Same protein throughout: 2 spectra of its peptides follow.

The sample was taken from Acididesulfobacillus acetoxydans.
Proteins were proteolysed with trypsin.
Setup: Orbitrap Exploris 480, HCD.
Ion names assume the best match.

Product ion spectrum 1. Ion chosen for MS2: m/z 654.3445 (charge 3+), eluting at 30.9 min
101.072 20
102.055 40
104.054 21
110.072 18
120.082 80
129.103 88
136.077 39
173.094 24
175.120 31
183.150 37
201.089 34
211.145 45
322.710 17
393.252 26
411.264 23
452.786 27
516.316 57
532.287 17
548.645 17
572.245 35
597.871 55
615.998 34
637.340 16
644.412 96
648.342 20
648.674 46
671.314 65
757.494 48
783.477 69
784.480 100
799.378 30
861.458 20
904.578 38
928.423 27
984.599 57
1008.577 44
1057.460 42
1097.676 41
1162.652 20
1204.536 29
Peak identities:
mz,ion
644.412,y5
120.082,imm(F)
671.314,b6
516.316,y4
757.494,y6
648.674,precursor-NH3+++
1057.460,b9
102.055,imm(E)
572.245,b5
615.998,y15+++
175.120,y1
799.378,b7
1204.536,b10
452.786,y7++
928.423,b8
101.072,imm(Q)
648.342,precursor-H2O+++
1162.652,y9
322.710,y5++
637.340,y10-NH3++
Peptide candidates:
- DRENGVQEEFIKEVLR | secure

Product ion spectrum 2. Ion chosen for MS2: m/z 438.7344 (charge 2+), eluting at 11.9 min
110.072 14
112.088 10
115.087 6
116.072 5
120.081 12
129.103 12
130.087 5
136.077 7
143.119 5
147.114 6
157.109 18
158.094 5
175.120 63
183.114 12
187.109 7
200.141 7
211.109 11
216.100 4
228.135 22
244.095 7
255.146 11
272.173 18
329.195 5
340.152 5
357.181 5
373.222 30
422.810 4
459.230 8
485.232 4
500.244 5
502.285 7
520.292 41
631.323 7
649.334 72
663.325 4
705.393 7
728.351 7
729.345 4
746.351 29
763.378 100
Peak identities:
mz,ion
763.378,y6
649.334,y5
175.120,y1
520.292,y4
373.222,y3
746.351,y6-NH3
228.135,b2
157.109,y1-H2O
272.173,y2
120.081,imm(F)
255.146,y2-NH3
211.109,b2-NH3
112.088,imm(R-NH3)
200.141,a2
631.323,y5-H2O
244.095,int NE
502.285,y4-H2O
158.094,y1-NH3
357.181,b3
340.152,b3-NH3
216.100,int NE-CO
Peptide candidates:
- INEFTPR | secure

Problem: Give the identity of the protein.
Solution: Formate C-acetyltransferase (DEACI_0759, A0A8S0W6S0).

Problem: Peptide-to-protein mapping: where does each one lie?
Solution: DRENGVQEEFIKEVLR (284-299), INEFTPR (367-373).

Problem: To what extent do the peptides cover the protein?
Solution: Sequence coverage is 3% (23 of 765 residues).